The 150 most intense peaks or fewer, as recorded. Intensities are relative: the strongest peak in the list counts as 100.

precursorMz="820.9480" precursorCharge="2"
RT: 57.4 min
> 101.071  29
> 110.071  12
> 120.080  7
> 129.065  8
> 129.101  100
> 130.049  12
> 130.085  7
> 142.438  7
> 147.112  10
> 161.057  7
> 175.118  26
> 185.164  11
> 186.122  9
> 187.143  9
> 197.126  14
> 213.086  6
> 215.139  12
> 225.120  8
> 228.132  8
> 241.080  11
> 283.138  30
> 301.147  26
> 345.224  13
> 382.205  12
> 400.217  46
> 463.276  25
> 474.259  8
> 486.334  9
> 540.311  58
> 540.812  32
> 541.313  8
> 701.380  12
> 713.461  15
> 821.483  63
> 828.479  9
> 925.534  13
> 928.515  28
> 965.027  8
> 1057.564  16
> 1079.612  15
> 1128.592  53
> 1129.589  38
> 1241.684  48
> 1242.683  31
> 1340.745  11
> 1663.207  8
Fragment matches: y1 (175.118) | y3 (345.224) | y4 (474.259) | y6 (701.380) | y8 (928.515) | y9 (1057.564) | y10 (1128.592) | y11 (1241.684) | y12 (1340.745) | b3 (301.147) | b4 (400.217) | b3-H2O (283.138) | b4-H2O (382.205) | internal-GK (186.122) | internal-NL (228.132) | y10 iso1 (1129.589) | y11 iso1 (1242.683)
Candidates, best first:
#1 DGKVIAENLNIEGLR, confident, 99%
Mods: none; Chemical formula: C70H121N21O24; Mass error: -4.8 ppm; Share of listed intensity explained: 44%; Backbone bonds with an ion: 9 of 14; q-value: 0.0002; Stretches of unproven order: D1-K3, N8-L9, N10-I11, G13-L14

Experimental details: Biological source: Streptomyces coelicolor A3(2). Experimental condition: strain: A3(2); material: 70S ribosome fraction; genotype: wild type; treatment: untreated. Proteins were cut into peptides with trypsin. MS/MS on Q Exactive, fragmentation by HCD.